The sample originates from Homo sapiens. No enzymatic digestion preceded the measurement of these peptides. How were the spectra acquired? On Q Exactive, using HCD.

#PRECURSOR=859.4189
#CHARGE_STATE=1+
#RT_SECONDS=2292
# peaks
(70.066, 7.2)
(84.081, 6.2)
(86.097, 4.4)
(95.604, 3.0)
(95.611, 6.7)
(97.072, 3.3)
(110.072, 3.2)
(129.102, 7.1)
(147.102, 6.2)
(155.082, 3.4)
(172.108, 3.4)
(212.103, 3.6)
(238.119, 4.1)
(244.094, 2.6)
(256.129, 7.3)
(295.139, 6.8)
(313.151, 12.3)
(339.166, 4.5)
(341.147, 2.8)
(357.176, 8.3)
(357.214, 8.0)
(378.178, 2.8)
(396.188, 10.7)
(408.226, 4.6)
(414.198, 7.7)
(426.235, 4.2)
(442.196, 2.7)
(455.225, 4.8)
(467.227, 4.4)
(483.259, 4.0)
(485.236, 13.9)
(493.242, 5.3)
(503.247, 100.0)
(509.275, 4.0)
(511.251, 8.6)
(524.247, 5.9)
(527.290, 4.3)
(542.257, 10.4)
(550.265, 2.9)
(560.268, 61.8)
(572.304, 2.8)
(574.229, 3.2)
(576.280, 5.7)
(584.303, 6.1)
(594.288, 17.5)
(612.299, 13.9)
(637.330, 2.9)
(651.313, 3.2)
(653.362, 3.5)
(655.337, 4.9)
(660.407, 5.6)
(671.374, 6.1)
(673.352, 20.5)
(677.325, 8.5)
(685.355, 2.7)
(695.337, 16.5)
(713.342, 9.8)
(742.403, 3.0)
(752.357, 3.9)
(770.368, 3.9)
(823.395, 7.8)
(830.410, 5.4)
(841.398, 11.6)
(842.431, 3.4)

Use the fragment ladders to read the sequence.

Since the precursor at m/z 859.4189 has charge 1+, its neutral mass is 858.412 Da.

y-ion ladder, read starting at the C-terminus, from H2O plus a proton (19.018):
y? 503.247: +484.229 = residues left unassigned
y? 560.268: +57.021 = G
y? 673.352: +113.084 = L/I
MH+ - last y ion: 186.07 = a gap that may be W, or A + D, or E + G (this step gives no order)

The b-ion series, read from the N-terminus, with a start of 1.007 (one proton):
b? 357.176: +356.169 = residues left unassigned
b? 511.251: +154.075 = a gap that may be G + P (this step gives no order)
b? 612.299: +101.048 = T
b? 713.342: +101.043 = T
b? 770.368: +57.026 = G
From the last b ion to the whole peptide (MH+ - H2O): 71.04 = A

These singly charged ions give only part of the sequence: (186.07 Da)LG(154.075 Da)TTGA. L = Leu or Ile.

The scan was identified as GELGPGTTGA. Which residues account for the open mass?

The gap of 186.07 is GE, calculated 186.064.
The gap of 154.075 is PG, calculated 154.074.
Total: 858.408 Da calculated, 858.412 Da from the precursor.

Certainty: 99%
Peak annotations: [(503.25, "y6+"), (560.27, "y7+ +G"), (673.35, "y8+ +L"), (357.18, "b4+"), (511.25, "b6+ +PG"), (612.30, "b7+ +T"), (713.34, "b8+ +T"), (770.37, "b9+ +G"), (485.24, "y6-H2O+"), (542.26, "y7-H2O+"), (655.34, "y8-H2O+"), (493.24, "b6-H2O+"), (594.29, "b7-H2O+"), (695.34, "b8-H2O+"), (752.36, "b9-H2O+"), (483.26, "a6+"), (584.30, "a7+"), (685.36, "a8+"), (841.40, "precursor-H2O+"), (155.08, "int(GP)"), (212.10, "int(GPG)"), (238.12, "int(PGT-H2O)"), (256.13, "int(PGT)"), (313.15, "int(GPGT)"), (414.20, "int(PGTTG)"), (70.07, "immonium P"), (86.10, "immonium L/I")]